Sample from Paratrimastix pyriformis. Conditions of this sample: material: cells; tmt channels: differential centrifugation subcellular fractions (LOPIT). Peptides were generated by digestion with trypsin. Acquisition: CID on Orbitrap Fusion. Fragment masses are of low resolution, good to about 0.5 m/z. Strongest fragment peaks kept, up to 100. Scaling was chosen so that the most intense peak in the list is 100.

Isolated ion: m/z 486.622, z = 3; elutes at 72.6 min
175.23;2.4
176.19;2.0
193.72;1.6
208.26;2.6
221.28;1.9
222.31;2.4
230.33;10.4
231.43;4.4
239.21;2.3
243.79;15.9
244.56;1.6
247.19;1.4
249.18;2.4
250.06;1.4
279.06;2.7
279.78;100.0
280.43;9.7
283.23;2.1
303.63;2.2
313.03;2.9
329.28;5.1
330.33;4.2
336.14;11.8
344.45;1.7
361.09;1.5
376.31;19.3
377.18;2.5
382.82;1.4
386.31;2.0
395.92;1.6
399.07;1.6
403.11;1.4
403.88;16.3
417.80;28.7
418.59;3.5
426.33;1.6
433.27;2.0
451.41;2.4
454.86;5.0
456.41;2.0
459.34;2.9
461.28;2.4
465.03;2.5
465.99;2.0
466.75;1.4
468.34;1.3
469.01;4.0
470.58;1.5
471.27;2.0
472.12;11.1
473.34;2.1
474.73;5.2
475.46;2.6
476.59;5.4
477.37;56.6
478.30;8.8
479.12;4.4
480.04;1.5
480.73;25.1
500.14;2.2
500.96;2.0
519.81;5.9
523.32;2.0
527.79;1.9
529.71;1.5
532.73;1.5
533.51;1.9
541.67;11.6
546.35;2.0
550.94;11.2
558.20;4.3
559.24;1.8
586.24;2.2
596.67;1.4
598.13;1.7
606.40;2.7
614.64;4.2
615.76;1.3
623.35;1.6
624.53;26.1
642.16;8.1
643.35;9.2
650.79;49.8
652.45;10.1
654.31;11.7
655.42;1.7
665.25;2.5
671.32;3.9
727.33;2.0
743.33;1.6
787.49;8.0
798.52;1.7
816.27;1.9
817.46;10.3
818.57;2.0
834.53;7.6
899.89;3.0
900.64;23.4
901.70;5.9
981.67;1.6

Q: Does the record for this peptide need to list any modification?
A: Yes, it bears a TMT 6/10/11-plex tag on the N-terminus.

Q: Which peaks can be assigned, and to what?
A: 175.23: y1, 336.14: y6^2+, 787.49: b6, 900.64: b7, 480.73: p-H2O^3+

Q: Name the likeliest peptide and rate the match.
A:
1. [TMT6plex]-GGGRTEIGRGIR [0.98]

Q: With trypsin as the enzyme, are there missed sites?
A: The enzyme failed to cut after R4 and R9, giving a count of 2.

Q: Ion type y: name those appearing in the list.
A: y1 and y6.

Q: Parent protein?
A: Uncharacterized protein (PAPYR_3283, A0ABQ8USC7), residues 7 to 18.